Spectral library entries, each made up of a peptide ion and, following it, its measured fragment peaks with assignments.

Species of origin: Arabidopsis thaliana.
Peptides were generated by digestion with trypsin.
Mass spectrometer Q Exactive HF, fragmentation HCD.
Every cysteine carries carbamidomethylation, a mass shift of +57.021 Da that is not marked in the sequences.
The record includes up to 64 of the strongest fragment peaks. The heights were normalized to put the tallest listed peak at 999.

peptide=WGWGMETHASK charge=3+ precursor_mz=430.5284
102.055 45 E immonium
104.053 137 M immonium
110.072 193 H immonium
113.071 144
120.081 147
129.102 311 y1-H2O
130.065 437
130.086 95 y1-NH3
132.081 453
143.119 28
144.081 29
147.113 168 y1
159.092 999 W immonium
161.074 93 GM-CO internal
170.060 312
171.092 41
175.119 92
184.072 30
187.087 50
189.068 36 GM internal
190.068 33
199.087 53
209.103 54 HA internal
216.113 235 a2
217.136 31
221.623 37 y4^2
227.080 136
234.144 137 y2
239.115 45 TH internal
244.107 210 b2
249.118 52
254.093 33
268.886 102
271.121 105
272.146 45 y5^2
273.138 29
288.133 36
288.202 37
301.128 38 GWG internal
302.075 176
305.181 151 y3
314.146 25
352.905 48
357.171 105
368.902 119
370.902 258
385.165 164
397.174 32
402.190 43 y7^2
409.518 31
413.165 27
415.520 142
442.181 45
442.241 154 y4
470.188 30
515.223 36 y9-NH3^2
543.289 192 y5
546.285 88
627.249 32
654.321 46 y6-H2O
672.328 213 y6
860.393 330 y8
917.448 38
936.926 26
Chance of being right: 99%

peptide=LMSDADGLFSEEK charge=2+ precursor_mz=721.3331
110.071 98
120.081 897 F immonium
129.102 341 y1-H2O
130.065 126
130.086 219 y1-NH3
136.076 525
143.118 89
147.113 246 y1
159.076 110
169.134 742
171.112 132
173.128 101
175.119 240
185.165 572
187.071 108
187.143 80
201.123 79
209.636 110
209.668 446
209.689 241
213.159 293
215.139 71
216.098 101
217.137 999 a2
229.119 94
235.106 232
244.092 243 ADG internal
245.131 341 b2
258.144 75 y2-H2O
267.149 103
276.163 60
278.150 65
283.143 71
295.144 82
301.976 107
312.156 78
318.181 122 GLF internal
327.204 60
332.122 219
401.210 109
436.233 91
489.228 78 y9-H2O^2
492.230 92 y4
531.302 60
635.302 68
639.294 235 y5
648.276 66
663.293 61
776.343 219
809.399 237 y7
815.368 86
866.407 64
905.382 82
924.433 72 y8
950.444 115 b9
950.974 74
976.418 265
980.445 226
995.466 189 y9
1084.449 71
1110.485 102 y10
1197.526 684 y11
1214.585 92
1216.586 84
Chance of being right: 99%

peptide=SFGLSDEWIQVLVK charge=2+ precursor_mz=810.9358
108.419 34
110.072 38
120.081 171 F immonium
124.975 43
129.101 57 y1-H2O
130.339 36
132.398 38
142.690 42
143.118 142
144.167 43
147.113 231 y1
150.083 43
201.122 41 LS internal
207.113 839 a2
235.107 388 b2
246.180 66 y2
292.094 46
292.129 999 b3
302.096 365
330.157 46
357.060 42
359.265 183 y3
377.218 242 a4
405.211 47 b4
458.334 165 y4
495.194 39
586.392 154 y5
699.476 165 y6
885.552 235 y7
1014.608 94
1018.776 42
1129.623 80 y9
1216.658 591 y10
1386.764 145 y12
Chance of being right: 99%

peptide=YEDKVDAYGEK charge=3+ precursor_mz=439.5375
102.055 20 E immonium
104.053 19
110.072 493
119.049 97
129.102 271 y1-H2O
130.087 82 y1-NH3
136.076 999 Y immonium
147.044 98
147.113 121 y1
175.119 70
193.108 34
202.086 20
209.092 20
221.102 50
226.117 63
238.968 32
244.128 51 DK internal
245.102 21
247.119 243
258.148 20 y2-H2O
261.117 81
265.119 169 a2
276.156 18 y2
279.118 166
285.099 19
293.114 108 b2
302.064 18
302.103 44
306.160 64
318.629 136
333.177 149 y3
350.629 105
355.157 20
366.156 39
384.162 41
396.507 89
411.832 20
417.502 106
417.838 177
421.218 39
434.670 20
454.230 45
455.238 89 y8^2
469.227 65
470.222 46
483.201 19
485.217 50
496.241 109 y4
512.750 104 y9^2
552.264 60
557.723 35
567.279 110 y5
568.268 249 y10-H2O^2
569.263 81
577.272 56 y10^2
600.266 38
616.248 35
636.255 21
667.289 77
682.305 192 y6
715.289 18
730.272 42
731.277 59
781.374 155 y7
Chance of being right: 99%

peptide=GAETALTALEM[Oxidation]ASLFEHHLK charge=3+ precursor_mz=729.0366
101.071 594 a2
102.055 380 E immonium
120.081 244 F immonium
129.066 748 b2
130.066 138
147.113 151 y1
173.092 209 TA internal
185.092 100
187.144 156 LT-CO internal
201.106 187
208.631 157
213.087 274 ET-H2O internal
215.139 153 LT internal
230.113 106 a3
231.098 204 ET internal
258.108 374 b3
260.198 185 y2
266.113 105
268.165 181 TAL-H2O internal
283.139 129
284.123 211 AET-H2O internal
286.176 200 TAL internal
302.099 99
302.134 159 AET internal
341.145 271 b4-H2O
359.156 286 b4
367.162 119
369.212 111
384.188 107
397.258 252 y3
402.198 119 a5
412.182 514 b5-H2O
430.193 352 b5
480.243 101
498.255 99
525.265 130 b6-H2O
534.315 270 y4
543.273 108 b6
614.810 103 y10^2
615.303 95
663.355 209 y5
670.329 101 y11-H2O^2
679.336 169 y11^2
703.876 126 y12-CH4SO^2
735.874 356 y12^2
739.391 135 y13-CH4SO^2
771.392 526 y13^2
789.921 238 y14-CH4SO^2
810.428 324 y6
811.420 100
821.916 999 y14^2
846.461 268 y15-CH4SO^2
869.450 171 y15-H2O^2
878.458 708 y15^2
881.984 143 y16-CH4SO^2
913.980 462 y16^2
923.509 158 y7
964.503 430 y17^2
1010.540 287 y8
1020.014 95
1081.578 260 y9
1228.615 220 y10
1293.658 95 y11-CH4SO
1357.658 190 y11
Chance of being right: 99%